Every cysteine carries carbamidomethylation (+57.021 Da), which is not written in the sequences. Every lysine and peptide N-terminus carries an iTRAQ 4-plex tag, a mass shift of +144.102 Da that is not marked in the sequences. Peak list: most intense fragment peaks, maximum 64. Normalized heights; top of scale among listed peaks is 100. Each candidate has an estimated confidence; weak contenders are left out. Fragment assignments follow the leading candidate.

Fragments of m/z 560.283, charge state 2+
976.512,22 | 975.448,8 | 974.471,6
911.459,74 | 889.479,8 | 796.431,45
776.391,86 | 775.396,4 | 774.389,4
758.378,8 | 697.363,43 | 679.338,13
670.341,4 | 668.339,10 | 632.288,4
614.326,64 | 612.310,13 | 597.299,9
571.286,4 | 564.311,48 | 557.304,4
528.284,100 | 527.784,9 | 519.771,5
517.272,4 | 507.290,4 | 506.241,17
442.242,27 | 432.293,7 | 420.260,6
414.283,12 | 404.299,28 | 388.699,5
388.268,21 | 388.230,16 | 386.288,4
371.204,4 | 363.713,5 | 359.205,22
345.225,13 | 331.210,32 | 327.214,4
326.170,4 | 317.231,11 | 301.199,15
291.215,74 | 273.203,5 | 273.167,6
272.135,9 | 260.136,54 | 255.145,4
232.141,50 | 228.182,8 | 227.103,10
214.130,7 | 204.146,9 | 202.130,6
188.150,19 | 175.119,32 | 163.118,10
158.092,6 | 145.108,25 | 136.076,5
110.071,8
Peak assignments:
- y1 +R, 175.12
- y3 +VN, 388.23
- y4 +E, 517.27
- y5 +P, 614.33
- b1 +D, 260.14
- b2 +V, 359.21
- b3 +M[Oxidation], 506.24
- y1-NH3, 158.09
- y2-NH3, 272.14
- y3-NH3, 371.20
- y5-NH3, 597.30
- y6-CH4SO, 697.36
- y7-CH4SO, 796.43
- b3-CH4SO, 442.24
- b5-CH4SO, 668.34
- a1, 232.14
- a2, 331.21
- precursor-CH4SO²⁺, 528.28
- int(PEV), 326.17
- tag ion, 145.11
Top hit: DVM[Oxidation]PEVNR
Est. probability: 99%
Lower-ranked matches: none
Modified residues: oxidation on M3
Molecular formula: C43[13C]3H78N13[15N]O16S
Calculated mass: 1118.5512 Da
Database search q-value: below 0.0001
Neutral mass: 1118.551 Da
Order taken from the database: V6-N7

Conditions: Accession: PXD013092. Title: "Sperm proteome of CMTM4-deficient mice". Source organism: Mus musculus. Recorded for this sample: material: sperm; itraq mix: Cmtm4 knockout and wild type. The proteins underwent trypsin digestion. Note that the instrument was Q Exactive.